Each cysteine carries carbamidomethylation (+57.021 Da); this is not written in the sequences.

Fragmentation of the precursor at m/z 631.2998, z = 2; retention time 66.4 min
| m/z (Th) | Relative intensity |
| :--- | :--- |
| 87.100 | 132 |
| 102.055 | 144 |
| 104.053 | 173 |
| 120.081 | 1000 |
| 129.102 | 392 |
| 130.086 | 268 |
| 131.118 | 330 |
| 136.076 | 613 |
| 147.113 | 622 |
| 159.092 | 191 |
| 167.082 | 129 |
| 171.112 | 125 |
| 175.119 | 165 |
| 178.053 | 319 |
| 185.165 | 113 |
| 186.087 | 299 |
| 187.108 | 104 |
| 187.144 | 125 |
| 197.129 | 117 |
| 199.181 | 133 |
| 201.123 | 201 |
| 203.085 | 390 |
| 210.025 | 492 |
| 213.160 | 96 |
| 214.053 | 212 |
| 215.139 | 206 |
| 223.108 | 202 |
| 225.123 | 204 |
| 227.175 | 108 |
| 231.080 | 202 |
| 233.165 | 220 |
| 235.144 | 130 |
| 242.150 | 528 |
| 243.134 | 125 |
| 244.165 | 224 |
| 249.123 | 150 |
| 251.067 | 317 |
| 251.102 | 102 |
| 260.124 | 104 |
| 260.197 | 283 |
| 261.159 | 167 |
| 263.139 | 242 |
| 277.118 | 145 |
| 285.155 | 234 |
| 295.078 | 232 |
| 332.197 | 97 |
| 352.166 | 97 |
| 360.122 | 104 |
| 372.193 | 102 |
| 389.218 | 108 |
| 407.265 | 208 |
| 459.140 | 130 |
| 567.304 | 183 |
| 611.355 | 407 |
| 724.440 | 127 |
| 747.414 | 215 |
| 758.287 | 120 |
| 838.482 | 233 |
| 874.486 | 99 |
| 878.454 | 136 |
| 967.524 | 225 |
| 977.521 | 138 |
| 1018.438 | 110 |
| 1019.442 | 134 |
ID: M[+15.9949]M[+15.9949]ENIGFFLK (0.99)
Mods: oxidation on M1 and oxidation on M2 | Molecular formula: C57H88N12O16S2 | Calculated monoisotopic mass: 1260.5883 Da | Explained intensity: 35% | Bonds covered: 7 of 9 | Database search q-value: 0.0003 | Order not shown by the fragments: G6-F7
What each peak is:
147.11 → y(1)+
260.20 → y(2)+
407.27 → y(3)+
611.36 → y(5)+
724.44 → y(6)+
838.48 → y(7)+
967.52 → y(8)+
295.08 → b(2)+
129.10 → y(1)-H2O+
130.09 → y(1)-NH3+
231.08 → b(2)-CH4SO+
360.12 → b(3)-CH4SO+
285.16 → internal NIG
352.17 → internal GFF
102.06 → imm(E)
104.05 → imm(M)
120.08 → imm(F)

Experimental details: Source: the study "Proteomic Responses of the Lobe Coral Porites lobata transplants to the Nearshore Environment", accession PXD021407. Sample source (organism): Porites lobata. The sample: material: coral fragment; extract: host S9 post-mitochondrial protein fraction, tryptic digest. The digest was prepared with trypsin. The instrument was Q Exactive, and the fragmentation method was HCD.